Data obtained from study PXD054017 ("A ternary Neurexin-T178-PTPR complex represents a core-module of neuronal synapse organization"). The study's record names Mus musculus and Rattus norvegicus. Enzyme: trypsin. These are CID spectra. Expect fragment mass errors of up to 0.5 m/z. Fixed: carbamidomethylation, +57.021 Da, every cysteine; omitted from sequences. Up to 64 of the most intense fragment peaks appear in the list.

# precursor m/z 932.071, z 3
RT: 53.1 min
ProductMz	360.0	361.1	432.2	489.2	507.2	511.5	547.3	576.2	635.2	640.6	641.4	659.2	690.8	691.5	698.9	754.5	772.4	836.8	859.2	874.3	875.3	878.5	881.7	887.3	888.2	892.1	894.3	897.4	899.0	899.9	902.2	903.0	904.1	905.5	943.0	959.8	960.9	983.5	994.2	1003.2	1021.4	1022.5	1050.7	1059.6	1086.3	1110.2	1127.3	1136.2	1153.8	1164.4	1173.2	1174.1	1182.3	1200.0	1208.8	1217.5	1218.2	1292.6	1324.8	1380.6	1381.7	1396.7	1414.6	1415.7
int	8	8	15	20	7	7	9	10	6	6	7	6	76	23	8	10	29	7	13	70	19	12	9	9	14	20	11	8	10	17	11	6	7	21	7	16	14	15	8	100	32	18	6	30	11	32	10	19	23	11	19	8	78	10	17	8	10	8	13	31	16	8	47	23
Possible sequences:
#1 (+27.99)-M(+15.99)GQAGSTISNSHAQPFDFPDDSQNAK [85%]
#2 other [15%]
Theoretical neutral mass: 2793.1937 Da
Cleavages seen: 13 of 25
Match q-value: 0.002
Organism: Mus musculus
Measured neutral mass: 2793.191 Da
Residues whose order the peaks leave open: M1-Q3, N10-S11, H12-Q14, P15-D17, P19-D21, S22-A25
Marked peaks: y18^2 (1003.2), y22^2 (1182.3), y12^2 (690.8), y8 (874.3), b14 (1414.6), y9 (1021.4), y20^2 (1110.2), y12 (1380.6), y19^2 (1059.6), b8-H2O (772.4), y21^2 (1153.8), b14 isotope (1415.7), b5 (489.2), y8 isotope (875.3), y9 isotope (1022.5), y12 isotope (1381.7), y17^2 (959.8), b4 (432.2), b25^2 (1324.8), y15^2 (859.2), b17-H2O^2 (878.5), b6 (576.2), b17^2 (887.3), y5 (547.3), b3 (361.1), y23^2 (1217.5), b14-H2O^2 (698.9), y9^2 (511.5), b7-H2O (659.2)